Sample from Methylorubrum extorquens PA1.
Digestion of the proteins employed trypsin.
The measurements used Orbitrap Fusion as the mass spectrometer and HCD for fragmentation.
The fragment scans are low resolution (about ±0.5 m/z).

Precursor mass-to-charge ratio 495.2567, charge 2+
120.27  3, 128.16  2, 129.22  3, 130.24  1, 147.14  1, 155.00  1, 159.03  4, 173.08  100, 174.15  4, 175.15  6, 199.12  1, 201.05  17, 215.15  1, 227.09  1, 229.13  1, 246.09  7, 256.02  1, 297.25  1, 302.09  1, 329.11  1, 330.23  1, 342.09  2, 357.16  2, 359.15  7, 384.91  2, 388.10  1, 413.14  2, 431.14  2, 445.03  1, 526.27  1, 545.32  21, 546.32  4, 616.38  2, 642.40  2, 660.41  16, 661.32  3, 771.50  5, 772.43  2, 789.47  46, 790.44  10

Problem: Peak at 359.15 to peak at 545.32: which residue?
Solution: Taking the difference yields 186.17, in agreement with tryptophan (W), residue mass 186.08.

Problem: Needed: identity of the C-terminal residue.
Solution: Arginine, written R.

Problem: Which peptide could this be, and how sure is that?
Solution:
* SIEDWIAR 99%

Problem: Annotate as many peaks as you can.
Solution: [(173.08, "a2"), (789.47, "y6"), (545.32, "y4"), (201.05, "b2"), (660.41, "y5"), (790.44, "y6+i"), (246.09, "y2"), (359.15, "y3"), (175.15, "y1"), (771.50, "y6-18"), (159.03, "imm W"), (546.32, "y4+i"), (661.32, "y5+i")]

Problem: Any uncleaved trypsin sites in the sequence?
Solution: There are none.

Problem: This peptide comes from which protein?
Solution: Glycosyltransferase family 2 protein (KEC54_09145, A0AAX3WJI7), residues 103 to 110; it is shared, with other genes numbering 2.

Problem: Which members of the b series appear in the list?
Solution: b2.